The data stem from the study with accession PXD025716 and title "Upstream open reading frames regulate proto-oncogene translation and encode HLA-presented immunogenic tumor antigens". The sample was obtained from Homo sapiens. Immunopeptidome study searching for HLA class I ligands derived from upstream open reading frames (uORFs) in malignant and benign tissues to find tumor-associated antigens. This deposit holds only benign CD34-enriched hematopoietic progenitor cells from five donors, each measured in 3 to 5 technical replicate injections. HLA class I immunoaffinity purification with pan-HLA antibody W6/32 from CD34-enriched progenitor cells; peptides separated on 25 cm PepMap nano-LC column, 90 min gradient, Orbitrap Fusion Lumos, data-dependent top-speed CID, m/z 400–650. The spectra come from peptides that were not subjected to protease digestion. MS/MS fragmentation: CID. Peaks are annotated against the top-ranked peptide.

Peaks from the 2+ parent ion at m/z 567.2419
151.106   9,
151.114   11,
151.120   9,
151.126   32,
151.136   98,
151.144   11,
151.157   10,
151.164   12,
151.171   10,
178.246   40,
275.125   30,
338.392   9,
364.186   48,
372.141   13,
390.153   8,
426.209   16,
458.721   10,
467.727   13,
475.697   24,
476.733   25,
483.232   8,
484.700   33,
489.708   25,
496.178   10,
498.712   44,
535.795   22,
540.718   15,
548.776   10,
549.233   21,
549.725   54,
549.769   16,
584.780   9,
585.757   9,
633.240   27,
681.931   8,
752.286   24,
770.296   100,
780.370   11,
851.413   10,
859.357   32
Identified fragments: b2 at 275.125 | y3 at 364.186 | b3-H2O at 372.141 | b3 at 390.153 | b8-H2O^2 at 475.697 | y4-H2O at 483.232 | b8^2 at 484.700 | y8-H2O^2 at 489.708 | HDQD internal at 496.178 | y8^2 at 498.712 | b5 at 633.240 | b6-H2O at 752.286 | b6 at 770.296 | y7 at 859.357
Candidate: HHDQDHPTF
Estimated confidence: 99%
Modifications: none; Chemical formula: C49H64N16O16; Mass error: +0.6 ppm; Explained intensity: 46%; Bond coverage: 6 of 8; Source protein: Alpha-1-antitrypsin (SERPINA1, P01009); Taxon: Homo sapiens